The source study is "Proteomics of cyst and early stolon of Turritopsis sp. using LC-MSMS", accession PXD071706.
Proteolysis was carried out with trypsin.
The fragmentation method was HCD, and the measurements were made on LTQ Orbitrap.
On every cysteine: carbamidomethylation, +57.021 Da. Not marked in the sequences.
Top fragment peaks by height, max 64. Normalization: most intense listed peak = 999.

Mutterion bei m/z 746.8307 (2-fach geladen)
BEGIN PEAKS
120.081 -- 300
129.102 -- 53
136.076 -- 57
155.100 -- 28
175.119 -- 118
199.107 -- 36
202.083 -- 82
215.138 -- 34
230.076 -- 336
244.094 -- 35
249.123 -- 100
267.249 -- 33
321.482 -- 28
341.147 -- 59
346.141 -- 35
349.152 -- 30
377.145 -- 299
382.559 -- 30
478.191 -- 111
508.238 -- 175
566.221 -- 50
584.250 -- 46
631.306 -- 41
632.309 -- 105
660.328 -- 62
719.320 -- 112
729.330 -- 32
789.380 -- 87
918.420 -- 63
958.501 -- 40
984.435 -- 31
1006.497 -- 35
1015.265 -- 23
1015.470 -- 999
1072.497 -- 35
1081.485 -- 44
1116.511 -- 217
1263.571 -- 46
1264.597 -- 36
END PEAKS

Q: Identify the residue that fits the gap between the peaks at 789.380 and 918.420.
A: Between the peaks lies a gap of 129.040, matching glutamate (E), for which the residue mass is 129.043.

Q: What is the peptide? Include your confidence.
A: NDFTPEEEEQVR
Certainty: confident

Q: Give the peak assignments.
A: F immonium (120.08); y1 (175.12); internal-TP (199.11); a2 (202.08); b2 (230.08); internal-FT (249.12); a3 (349.15); b3 (377.15); b4 (478.19); y8^2+ (508.24); y10^2+ (632.31); y5 (660.33); y6 (789.38); y7 (918.42); y8 (1015.47); y9 (1116.51); y10 (1263.57)